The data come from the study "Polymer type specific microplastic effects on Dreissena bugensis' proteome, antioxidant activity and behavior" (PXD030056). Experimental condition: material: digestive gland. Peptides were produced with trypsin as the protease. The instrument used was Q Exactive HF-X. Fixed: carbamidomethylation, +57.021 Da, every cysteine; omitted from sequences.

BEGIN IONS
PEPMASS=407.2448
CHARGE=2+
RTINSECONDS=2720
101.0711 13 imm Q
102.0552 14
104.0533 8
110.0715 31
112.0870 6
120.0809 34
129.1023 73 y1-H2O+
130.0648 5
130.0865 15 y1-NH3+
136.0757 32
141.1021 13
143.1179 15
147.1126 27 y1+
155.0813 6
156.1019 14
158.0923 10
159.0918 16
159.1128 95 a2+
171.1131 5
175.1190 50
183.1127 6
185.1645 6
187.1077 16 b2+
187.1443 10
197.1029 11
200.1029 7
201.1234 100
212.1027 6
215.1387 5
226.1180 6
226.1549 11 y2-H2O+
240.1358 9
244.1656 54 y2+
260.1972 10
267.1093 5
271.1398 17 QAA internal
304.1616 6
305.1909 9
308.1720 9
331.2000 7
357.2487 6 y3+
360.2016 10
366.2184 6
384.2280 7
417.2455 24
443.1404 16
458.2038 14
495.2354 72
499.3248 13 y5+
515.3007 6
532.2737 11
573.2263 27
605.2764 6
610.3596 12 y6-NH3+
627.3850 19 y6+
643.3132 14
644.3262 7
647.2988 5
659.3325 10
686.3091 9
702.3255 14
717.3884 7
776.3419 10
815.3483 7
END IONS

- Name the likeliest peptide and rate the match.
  {"SVQAALPK": "99%"}

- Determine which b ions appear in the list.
  b2.